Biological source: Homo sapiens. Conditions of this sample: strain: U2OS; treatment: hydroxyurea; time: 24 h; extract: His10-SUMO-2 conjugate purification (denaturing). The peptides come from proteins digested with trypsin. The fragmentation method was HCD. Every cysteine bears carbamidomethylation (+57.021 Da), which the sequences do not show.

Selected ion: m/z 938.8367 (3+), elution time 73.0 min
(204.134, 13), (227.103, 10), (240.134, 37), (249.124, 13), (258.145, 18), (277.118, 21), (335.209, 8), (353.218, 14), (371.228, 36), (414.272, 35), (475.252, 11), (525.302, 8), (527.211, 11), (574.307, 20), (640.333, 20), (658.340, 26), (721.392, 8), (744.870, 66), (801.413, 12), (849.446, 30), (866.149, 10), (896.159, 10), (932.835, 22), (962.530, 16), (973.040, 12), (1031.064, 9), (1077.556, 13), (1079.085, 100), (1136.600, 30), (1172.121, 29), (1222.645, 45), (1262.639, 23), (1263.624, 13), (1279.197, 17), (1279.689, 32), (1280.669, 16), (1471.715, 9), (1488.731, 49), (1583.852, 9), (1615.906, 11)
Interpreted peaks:
204.134,y2
240.134,b2-H2O
258.145,b2
353.218,b3-H2O
371.228,b3
414.272,y4
525.302,b5-H2O
574.307,y5
640.333,b6-H2O
658.340,b6
932.835,p-H2O(3+)
973.040,y18(2+)
1079.085,y20(2+)
1136.600,y21(2+)
1172.121,y22(2+)
1222.645,y23(2+)
1279.197,y24(2+)
1279.689,y24(2+) isotope
1615.906,y15
Candidate peptides:
  EKLTADPDSEIATTSLRVSLLCPLGK [very likely]
Modified residues: only the fixed ones; Chemical formula: C121H208N32O42S; Precursor error: +1.4 ppm; From protein: E3 SUMO-protein ligase PIAS1 (PIAS1, O75925); Species: Homo sapiens